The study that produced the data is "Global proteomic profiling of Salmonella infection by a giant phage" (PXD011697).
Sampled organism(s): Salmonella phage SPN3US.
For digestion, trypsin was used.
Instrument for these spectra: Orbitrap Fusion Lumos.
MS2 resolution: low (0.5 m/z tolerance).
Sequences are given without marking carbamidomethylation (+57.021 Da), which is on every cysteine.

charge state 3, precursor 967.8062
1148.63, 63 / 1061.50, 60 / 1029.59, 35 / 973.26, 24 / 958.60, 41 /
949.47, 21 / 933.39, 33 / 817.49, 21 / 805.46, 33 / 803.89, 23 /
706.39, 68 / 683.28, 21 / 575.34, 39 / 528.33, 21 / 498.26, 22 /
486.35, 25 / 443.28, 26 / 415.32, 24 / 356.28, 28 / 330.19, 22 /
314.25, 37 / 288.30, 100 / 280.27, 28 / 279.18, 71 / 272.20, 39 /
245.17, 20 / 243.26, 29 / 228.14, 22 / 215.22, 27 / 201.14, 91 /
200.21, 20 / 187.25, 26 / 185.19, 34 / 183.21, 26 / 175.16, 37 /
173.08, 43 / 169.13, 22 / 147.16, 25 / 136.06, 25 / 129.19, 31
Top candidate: AEIESNTVICHGVETLSGAQVMATDLR, probability 0.99
Modified residues: only the fixed ones
Monoisotopic mass: 2900.4008 Da
Error: -1.4 ppm
Bond coverage: 14 of 26
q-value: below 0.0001
Precursor neutral mass: 2900.397 Da
Fragment assignments: 175.16 is y1 +R, 288.30 is y2 +L, 575.34 is y5 +ATD, 706.39 is y6 +M, 805.46 is y7 +V, 933.39 is y8 +Q, 1061.50 is y10 +GA, 1148.63 is y11 +S, 973.26 is y18^2+, 1029.59 is y19^2+ +I, 201.14 is b2 +AE, 314.25 is b3 +I, 443.28 is b4 +E, 949.47 is b18^2+, 486.35 is y4-H2O, 183.21 is b2-H2O, 173.08 is a2